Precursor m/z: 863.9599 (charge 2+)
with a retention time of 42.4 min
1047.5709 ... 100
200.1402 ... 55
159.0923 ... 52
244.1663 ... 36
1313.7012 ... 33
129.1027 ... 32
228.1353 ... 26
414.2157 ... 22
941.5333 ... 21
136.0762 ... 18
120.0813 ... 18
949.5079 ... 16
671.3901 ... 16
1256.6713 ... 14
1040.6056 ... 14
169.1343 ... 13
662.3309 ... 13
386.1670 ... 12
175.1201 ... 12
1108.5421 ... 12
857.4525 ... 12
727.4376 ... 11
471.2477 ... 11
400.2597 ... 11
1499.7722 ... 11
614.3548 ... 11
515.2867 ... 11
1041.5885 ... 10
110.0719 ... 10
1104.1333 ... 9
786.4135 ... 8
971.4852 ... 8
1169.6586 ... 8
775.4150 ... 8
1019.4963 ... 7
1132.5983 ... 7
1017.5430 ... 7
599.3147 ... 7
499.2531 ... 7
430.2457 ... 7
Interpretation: NLWGSEVDVLVDGVPK
Confidence in the match: high
Modified residues: none | Elemental formula: C78H123N19O25 | Error: +6.7 ppm | Intensity explained: 51% | Bonds covered: 11 of 15 | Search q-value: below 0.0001 | Protein: Cytochrome c oxidase subunit 2 (DVU_1812, Q72B26) | Protein's organism: Nitratidesulfovibrio vulgaris | Precursor neutral mass: 1725.905 Da | Residues the ladder does not order: N1-L2, D8-V9, G13-V14, P15-K16
Assigned peaks:
244.17  y2
400.26  y4
515.29  y5
614.35  y6
727.44  y7
941.53  y9
1040.61  y10
1169.66  y11
1256.67  y12
1313.70  y13
1499.77  y14
228.14  b2
414.22  b3
129.10  y1-18
200.14  a2
159.09  immonium W

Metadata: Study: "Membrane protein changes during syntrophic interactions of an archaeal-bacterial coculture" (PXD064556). The study's record names Nitratidesulfovibrio vulgaris str. Hildenborough and Methanococcus maripaludis S2. The sample: material: whole cells; medium: CCMA medium, anaerobic, 37 °C; time: stationary phase. Digest: trypsin. Acquired on Orbitrap Exploris 480 with HCD.